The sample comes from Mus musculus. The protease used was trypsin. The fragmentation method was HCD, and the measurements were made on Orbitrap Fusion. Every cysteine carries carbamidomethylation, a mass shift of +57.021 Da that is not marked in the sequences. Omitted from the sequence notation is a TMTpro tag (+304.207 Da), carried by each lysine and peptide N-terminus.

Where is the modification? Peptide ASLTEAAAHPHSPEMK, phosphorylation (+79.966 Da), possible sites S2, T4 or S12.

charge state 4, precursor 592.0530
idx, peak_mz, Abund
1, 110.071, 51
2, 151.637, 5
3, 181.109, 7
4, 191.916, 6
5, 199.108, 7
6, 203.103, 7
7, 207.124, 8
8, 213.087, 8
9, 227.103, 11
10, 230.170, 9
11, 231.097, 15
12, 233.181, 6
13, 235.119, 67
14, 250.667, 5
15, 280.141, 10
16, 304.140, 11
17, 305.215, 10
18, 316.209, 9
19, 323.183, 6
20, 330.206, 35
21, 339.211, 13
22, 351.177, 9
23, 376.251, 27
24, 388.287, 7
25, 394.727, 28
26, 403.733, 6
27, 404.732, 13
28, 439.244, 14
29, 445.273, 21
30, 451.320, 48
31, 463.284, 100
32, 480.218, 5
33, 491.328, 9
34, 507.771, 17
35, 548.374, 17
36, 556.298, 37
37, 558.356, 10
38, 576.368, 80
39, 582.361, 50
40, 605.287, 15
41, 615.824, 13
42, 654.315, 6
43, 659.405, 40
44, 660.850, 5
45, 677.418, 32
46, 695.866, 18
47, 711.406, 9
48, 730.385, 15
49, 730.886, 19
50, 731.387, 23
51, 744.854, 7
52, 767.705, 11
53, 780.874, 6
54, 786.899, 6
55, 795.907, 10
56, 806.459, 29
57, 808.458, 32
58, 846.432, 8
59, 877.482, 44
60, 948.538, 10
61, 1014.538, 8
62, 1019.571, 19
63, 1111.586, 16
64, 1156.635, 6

The site that agrees with b4 at 677.418, b5 at 806.459 and b8 at 1019.571 is S12 and not T4. The modification must be on S12, not on S2, to fit b2 at 463.284, b3 at 576.368 and b4 at 677.418. Site = S12; peptide = ASLTEAAAHPHS(+79.97)PEMK.

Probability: 99%
Marked peaks: 463.284 = b2, 576.368 = b3, 235.119 = internal-HP, 110.071 = immonium H, 582.361 = y2, 451.320 = y1, 659.405 = b4-H2O, 556.298 = y7-H3PO4++, 677.418 = b4, 808.458 = y4, 806.459 = b5, 376.251 = b1, 731.387 = y11-H3PO4++, 445.273 = b2-H2O, 1019.571 = b8, 730.886 = b12-H3PO4++ 13C, 548.374 = a3, 507.771 = y6-H3PO4++, 1111.586 = y7-H3PO4, 231.097 = internal-TE, 730.385 = b12-H3PO4++, 605.287 = y7++, 439.244 = y5-H3PO4++, 404.732 = y4++, 227.103 = internal-PE, 280.141 = internal-AAH, 305.215 = whole tag, 795.907 = y12-H3PO4++, 948.538 = b7, 558.356 = b3-H2O, 351.177 = internal-AAAH, 711.406 = y3, 846.432 = y13-H3PO4++, 207.124 = internal-HP-CO, 213.087 = internal-TE-H2O, 1014.538 = y6-H3PO4, 203.103 = internal-TE-CO, 199.108 = internal-PE-CO, 744.854 = y10++, 1156.635 = b9